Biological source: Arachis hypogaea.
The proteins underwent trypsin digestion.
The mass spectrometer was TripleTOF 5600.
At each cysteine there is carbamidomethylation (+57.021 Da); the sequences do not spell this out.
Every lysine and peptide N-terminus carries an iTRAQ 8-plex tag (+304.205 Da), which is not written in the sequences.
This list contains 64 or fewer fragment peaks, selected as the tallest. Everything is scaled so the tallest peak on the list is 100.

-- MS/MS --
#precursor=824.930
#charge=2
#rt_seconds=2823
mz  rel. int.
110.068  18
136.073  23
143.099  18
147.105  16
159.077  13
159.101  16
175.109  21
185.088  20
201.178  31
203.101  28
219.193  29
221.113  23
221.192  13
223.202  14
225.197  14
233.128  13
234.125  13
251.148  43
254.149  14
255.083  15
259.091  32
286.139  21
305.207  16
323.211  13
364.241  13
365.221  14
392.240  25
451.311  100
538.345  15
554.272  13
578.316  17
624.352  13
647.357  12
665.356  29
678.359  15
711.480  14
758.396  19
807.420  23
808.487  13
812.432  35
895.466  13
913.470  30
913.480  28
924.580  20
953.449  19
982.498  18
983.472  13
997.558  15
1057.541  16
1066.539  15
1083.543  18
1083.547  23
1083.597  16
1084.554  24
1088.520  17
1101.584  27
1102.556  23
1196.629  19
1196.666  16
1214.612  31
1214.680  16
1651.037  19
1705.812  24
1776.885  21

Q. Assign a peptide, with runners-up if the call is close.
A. SWSFTSTLITTT [high]

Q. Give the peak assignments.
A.
mz,ion
221.113,y2
392.240,b1
578.316,b2
665.356,b3
812.432,b4
913.470,b5
1214.612,b8
203.101,y2-H2O
647.357,b3-H2O
895.466,b5-H2O
982.498,b6-H2O
1083.543,b7-H2O
1196.629,b8-H2O
1084.554,b7-H2O+i